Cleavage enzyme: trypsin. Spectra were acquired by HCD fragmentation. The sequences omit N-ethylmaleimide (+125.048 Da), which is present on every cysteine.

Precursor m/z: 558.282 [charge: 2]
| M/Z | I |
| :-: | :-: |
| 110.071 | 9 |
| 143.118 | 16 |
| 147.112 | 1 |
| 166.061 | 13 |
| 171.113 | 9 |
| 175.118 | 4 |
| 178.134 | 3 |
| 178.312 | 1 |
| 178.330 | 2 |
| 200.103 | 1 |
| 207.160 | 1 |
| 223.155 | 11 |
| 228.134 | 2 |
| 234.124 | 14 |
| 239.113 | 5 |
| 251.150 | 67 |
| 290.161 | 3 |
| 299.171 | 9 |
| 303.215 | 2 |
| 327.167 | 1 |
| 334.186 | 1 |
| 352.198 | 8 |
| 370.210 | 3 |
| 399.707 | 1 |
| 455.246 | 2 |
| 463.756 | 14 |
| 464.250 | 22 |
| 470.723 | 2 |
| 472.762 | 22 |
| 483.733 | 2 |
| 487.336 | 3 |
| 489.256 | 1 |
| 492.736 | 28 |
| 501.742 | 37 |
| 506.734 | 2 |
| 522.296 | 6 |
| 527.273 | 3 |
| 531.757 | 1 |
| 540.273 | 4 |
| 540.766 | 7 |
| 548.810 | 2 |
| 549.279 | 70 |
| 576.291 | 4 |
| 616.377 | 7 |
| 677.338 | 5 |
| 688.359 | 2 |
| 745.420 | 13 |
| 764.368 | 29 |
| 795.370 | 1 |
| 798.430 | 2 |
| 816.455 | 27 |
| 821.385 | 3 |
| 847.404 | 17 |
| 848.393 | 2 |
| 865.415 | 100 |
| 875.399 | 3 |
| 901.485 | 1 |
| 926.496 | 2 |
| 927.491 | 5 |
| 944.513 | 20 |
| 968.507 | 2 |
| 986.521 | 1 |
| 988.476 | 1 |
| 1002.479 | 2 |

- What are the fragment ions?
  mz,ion
110.071,imm. H
175.118,y1
223.155,a2
239.113,internal HT
251.150,b2
334.186,b3-H2O
352.198,b3
489.256,y3
492.736,y8-H2O++
501.742,y8++
540.273,b5
549.279,parent-H2O++
576.291,y4
677.338,y5
764.368,y6
795.370,b7-H2O
847.404,y7-H2O
848.393,y7-NH3
865.415,y7
1002.479,y8

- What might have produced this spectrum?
  LHTSTSWQR 99%

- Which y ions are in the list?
  y1, y3, y4, y5, y6, y7 and y8.

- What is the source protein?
  RHTO0S01e15456g1_1 (RHTO0S_01e15456g, A0A061AF04, Rhodotorula toruloides), residues 86 to 94; it is shared, with other genes numbering 2.

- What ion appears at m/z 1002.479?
  The annotation at m/z 1002.479 is y8, which stands for the last 8 residues (HTSTSWQR), charge 1+.

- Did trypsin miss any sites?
  Count: 0.